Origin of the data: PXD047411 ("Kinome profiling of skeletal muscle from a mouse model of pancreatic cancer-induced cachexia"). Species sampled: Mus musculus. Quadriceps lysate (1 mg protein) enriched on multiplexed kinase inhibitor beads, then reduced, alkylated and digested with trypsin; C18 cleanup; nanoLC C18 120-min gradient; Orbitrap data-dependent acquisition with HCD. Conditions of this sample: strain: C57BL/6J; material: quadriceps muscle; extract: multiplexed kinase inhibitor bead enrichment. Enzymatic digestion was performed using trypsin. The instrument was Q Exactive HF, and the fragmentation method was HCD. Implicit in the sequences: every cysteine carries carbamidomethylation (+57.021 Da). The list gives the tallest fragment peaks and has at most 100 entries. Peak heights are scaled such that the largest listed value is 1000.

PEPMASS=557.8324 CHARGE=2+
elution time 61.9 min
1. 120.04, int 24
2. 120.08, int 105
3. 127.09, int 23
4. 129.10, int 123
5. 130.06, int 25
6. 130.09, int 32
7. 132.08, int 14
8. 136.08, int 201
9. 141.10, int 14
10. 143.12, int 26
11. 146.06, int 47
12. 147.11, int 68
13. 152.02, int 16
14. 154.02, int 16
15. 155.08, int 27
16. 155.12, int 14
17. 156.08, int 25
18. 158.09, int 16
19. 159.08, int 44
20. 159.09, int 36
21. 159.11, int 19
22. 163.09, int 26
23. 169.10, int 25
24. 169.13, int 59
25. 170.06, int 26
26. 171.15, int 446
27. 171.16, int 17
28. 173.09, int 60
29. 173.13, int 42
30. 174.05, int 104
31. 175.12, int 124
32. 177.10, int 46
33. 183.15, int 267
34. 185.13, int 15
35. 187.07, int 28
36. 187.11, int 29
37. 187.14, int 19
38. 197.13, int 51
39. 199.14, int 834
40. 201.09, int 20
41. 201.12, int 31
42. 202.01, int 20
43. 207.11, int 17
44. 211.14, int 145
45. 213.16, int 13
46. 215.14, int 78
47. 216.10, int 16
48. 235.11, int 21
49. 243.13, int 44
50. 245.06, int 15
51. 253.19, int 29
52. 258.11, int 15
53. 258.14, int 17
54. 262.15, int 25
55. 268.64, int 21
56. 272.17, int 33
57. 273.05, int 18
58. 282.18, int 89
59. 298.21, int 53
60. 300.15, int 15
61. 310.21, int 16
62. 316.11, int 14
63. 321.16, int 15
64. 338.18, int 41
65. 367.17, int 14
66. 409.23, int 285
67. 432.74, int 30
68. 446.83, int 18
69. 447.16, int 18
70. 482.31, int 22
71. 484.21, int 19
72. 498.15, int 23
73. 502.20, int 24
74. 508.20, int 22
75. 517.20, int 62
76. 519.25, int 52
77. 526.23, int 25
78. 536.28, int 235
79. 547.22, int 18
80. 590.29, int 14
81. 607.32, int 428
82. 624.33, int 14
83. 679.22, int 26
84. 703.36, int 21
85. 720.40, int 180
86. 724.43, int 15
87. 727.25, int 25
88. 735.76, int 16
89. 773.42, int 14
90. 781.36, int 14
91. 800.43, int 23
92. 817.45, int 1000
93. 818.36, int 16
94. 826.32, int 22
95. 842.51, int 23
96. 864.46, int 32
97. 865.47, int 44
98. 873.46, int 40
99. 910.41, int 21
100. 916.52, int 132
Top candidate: VVVPIAPTYR (firm)
Formula: C53H87N13O13
Error: -3.9 ppm
Matched intensity: 69%
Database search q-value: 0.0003
Measured neutral mass: 1113.650 Da
Order not shown by the fragments: P7-T8
Marked peaks: 175.12 y1, 338.18 y2, 536.28 y4, 607.32 y5, 720.40 y6, 817.45 y7, 409.23 y7(2+), 916.52 y8, 199.14 b2, 298.21 b3, 158.09 y1-17, 321.16 y2-17, 519.25 y4-17, 590.29 y5-17, 800.43 y7-17, 171.15 a2, 141.10 int. AP-28, 169.10 int. AP, 169.13 int. VP-28, 183.15 int. PI-28, 185.13 int. IA, 197.13 int. VP, 211.14 int. PI, 282.18 int. PIA, 310.21 int. VPI, 136.08 Y immonium